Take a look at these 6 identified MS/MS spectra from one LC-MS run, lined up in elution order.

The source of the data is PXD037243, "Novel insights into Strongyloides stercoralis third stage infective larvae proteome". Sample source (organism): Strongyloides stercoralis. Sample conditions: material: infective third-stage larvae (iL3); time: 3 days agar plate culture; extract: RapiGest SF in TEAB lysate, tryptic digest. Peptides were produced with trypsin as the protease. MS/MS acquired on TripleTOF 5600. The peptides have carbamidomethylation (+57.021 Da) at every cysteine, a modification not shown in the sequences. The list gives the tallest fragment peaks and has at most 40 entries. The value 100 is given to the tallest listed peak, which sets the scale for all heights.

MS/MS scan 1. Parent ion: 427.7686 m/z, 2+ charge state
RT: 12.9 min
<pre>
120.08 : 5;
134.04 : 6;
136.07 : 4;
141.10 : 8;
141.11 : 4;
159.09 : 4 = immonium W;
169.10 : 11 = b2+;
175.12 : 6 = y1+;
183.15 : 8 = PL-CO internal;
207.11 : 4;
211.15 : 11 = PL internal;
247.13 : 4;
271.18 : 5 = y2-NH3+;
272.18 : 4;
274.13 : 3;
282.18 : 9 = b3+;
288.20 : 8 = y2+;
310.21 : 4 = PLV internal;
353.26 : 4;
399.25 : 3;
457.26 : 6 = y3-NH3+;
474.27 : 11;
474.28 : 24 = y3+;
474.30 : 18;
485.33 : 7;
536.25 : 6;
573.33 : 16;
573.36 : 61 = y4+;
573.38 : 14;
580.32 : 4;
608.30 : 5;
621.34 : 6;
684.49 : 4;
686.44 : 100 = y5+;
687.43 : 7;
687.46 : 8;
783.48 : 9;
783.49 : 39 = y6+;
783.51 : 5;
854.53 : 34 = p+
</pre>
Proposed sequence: APLVWIR - near certain
Modified residues: none
Measured neutral mass: 853.523 Da

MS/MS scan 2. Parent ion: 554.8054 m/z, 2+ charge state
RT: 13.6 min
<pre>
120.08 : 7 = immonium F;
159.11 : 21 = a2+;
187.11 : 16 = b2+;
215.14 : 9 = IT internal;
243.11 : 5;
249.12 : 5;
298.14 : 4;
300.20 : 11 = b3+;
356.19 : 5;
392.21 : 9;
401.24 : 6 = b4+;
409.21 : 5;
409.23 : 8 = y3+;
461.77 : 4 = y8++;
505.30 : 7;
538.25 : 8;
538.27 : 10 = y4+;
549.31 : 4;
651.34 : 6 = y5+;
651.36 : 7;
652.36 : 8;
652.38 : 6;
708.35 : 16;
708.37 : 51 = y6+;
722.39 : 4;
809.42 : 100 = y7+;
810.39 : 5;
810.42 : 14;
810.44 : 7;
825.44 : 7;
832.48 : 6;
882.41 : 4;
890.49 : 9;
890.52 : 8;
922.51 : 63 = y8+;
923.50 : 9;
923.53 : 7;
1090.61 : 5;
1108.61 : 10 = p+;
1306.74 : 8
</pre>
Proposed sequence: SVITGLESFR - near certain
Modified residues: none
Measured neutral mass: 1107.596 Da

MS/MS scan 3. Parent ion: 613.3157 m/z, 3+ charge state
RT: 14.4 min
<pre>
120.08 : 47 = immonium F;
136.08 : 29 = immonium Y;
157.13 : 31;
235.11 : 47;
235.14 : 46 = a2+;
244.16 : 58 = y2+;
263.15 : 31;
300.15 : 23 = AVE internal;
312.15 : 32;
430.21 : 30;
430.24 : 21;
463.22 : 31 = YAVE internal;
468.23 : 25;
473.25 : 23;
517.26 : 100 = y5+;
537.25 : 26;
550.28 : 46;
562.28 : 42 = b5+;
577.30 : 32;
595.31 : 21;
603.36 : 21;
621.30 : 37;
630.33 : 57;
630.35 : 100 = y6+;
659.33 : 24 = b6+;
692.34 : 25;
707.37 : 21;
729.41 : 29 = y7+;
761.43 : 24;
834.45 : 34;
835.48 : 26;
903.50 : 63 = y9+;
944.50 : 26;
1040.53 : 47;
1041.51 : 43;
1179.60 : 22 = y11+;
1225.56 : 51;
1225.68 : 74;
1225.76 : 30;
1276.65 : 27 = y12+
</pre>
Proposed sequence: VYAVEPFESSVISGEPK - very likely
Modified residues: none
Measured neutral mass: 1836.925 Da

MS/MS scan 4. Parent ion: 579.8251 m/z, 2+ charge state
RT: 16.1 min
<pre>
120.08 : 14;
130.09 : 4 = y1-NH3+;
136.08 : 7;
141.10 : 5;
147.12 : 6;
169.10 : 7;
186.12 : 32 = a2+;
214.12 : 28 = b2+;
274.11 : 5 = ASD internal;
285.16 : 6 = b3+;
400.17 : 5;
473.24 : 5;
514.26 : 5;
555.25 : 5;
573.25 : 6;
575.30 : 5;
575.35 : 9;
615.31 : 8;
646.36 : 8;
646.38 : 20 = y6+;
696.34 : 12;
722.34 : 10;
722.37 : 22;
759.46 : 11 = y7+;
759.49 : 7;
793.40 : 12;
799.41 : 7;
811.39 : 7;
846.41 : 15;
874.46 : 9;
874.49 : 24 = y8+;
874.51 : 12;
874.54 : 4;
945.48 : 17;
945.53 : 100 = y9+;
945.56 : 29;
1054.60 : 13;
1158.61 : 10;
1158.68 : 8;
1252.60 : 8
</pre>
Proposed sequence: NVADIASDLLK - near certain
Modified residues: none
Measured neutral mass: 1157.636 Da

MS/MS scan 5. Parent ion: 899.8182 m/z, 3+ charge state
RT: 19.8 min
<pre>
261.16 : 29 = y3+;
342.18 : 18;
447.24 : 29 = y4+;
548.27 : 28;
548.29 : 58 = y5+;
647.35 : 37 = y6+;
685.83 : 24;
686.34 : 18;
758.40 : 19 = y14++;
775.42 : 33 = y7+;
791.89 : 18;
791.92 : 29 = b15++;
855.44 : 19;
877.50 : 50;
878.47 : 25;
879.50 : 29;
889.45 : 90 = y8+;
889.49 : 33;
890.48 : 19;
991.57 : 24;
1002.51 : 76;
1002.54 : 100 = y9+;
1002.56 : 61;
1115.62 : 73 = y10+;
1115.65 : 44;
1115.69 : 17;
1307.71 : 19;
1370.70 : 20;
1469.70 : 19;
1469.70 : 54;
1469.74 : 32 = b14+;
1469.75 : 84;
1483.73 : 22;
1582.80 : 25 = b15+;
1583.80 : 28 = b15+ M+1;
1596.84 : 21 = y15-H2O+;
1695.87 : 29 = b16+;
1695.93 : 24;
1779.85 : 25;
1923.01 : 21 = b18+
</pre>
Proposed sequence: VPLSTITHFSVDGDIILNQVTWGGK - very likely
Modified residues: none
Measured neutral mass: 2696.433 Da

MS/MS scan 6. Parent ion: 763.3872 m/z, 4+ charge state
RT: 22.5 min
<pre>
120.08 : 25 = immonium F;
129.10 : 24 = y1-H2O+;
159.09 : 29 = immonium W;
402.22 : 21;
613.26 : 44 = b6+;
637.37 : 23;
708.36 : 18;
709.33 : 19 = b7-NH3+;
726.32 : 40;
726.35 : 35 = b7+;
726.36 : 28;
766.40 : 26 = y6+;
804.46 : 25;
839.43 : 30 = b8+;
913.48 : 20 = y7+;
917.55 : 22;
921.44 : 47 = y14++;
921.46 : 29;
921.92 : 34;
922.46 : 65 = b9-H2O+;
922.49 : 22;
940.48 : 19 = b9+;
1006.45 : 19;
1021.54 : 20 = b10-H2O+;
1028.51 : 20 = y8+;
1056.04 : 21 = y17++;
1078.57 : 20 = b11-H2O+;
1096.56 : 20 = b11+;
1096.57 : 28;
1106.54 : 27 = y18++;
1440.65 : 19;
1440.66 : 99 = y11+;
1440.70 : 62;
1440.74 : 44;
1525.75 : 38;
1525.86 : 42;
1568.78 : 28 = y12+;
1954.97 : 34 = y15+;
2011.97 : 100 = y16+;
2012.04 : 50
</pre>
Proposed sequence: SDGPQQIITVGIWSKPWEDFEEITFK - very likely
Modified residues: none
Measured neutral mass: 3049.520 Da